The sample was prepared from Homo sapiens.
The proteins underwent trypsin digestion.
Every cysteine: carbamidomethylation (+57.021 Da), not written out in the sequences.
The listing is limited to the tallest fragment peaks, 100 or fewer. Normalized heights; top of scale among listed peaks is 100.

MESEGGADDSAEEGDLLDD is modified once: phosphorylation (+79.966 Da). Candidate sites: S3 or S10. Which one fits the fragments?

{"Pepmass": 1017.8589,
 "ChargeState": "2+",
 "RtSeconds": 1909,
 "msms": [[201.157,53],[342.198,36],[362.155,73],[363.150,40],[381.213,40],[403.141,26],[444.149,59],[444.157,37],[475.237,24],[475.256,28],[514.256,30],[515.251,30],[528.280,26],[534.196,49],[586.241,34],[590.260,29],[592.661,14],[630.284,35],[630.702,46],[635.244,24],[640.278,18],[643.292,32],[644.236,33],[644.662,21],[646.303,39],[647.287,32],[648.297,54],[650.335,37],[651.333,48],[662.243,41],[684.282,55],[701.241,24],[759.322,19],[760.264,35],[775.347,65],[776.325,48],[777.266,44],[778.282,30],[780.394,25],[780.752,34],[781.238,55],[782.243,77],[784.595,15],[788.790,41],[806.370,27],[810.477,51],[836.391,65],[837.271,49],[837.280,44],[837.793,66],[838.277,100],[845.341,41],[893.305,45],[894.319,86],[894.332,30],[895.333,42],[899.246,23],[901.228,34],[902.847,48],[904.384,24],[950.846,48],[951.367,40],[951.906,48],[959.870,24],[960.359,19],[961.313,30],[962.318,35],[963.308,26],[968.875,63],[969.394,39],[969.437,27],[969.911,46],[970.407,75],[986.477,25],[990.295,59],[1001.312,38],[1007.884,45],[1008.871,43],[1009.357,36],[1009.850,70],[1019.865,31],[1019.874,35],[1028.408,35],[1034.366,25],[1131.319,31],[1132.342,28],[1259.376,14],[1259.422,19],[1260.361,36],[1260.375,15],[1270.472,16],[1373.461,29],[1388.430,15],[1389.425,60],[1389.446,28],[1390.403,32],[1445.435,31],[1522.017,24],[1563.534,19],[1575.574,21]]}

Modification site S10, peptide MESEGGADDS(+79.97)AEEGDLLDD. The fragment evidence, b7+ at 662.243, b8+ at 777.266 and y12+ at 1373.461, agrees with S10 but not with S3.

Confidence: 99%
Peak labels:
362.155 → y3+ +LDD
475.237 → y4+ +L
590.260 → y5+ +D
647.287 → y6+ +G
776.325 → y7+ +E
1373.461 → y12+
662.243 → b7+
777.266 → b8+ +D
1259.376 → b12+
1388.430 → b13+ +E
1445.435 → b14+ +G
644.236 → b7-H2O+
961.313 → b10-H3PO4+
1575.574 → b16-H3PO4+
968.875 → precursor-H3PO4++
962.318 → b10-H3PO4+ iso1
1260.375 → b12+ iso1